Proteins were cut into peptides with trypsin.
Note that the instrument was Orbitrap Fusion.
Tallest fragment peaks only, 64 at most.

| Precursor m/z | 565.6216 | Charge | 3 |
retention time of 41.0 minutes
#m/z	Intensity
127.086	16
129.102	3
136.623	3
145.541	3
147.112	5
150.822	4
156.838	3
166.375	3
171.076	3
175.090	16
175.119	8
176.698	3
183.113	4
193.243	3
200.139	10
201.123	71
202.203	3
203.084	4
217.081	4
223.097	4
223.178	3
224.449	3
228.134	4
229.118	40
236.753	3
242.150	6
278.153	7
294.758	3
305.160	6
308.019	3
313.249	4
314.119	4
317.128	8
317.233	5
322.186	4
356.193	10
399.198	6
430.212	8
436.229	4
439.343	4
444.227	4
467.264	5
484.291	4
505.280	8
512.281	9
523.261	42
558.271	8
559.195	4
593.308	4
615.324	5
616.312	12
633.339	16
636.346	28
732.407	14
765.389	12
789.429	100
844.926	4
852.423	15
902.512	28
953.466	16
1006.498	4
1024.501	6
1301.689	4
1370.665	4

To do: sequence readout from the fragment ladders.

The precursor at m/z 565.6216, charge 3+, has a neutral mass of 1693.843 Da.

y series (read from the C-terminus; start 19.018, water plus a proton):
y1 175.119: +156.101 = R
y2 322.186: +147.067 = F
y3 436.229: +114.043 = N
y4 523.261: +87.032 = S
y5 636.346: +113.085 = L/I
y6 765.389: +129.043 = E
y7 852.423: +87.034 = S
y8 953.466: +101.043 = T
y9 1024.501: +71.035 = A
MH+ minus the last y ion: 670.35 = an unassigned stretch

b series, N-terminal residue first, counted from a proton (1.007):
b2 203.084: +202.077 = possibly A + M, or D + S, or T + T
b3 317.128: +114.044 = N
b4 430.212: +113.084 = L/I
b5 558.271: +128.059 = Q

Between the cleavages of b 558.271 and y 1024.501, by the precursor mass: 113.09 = L/I

Partial sequence: <gap 202.077>NLQLATSELSNFR. L stands for leucine or isoleucine, which have the same mass.

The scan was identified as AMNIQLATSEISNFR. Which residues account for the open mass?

202.077 = AM (calculated 202.078)
Peptide mass: 1693.846 Da (calculated).

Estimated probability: 0.99
Annotated peaks: 175.09 [a2] | 175.12 [y1] | 203.08 [b2] | 305.16 [y2-NH3] | 317.13 [b3] | 322.19 [y2] | 356.19 [int NIQ] | 430.21 [b4] | 436.23 [y3] | 523.26 [y4] | 558.27 [b5] | 636.35 [y5] | 765.39 [y6] | 852.42 [y7] | 953.47 [y8] | 1006.50 [y9-H2O] | 1024.50 [y9]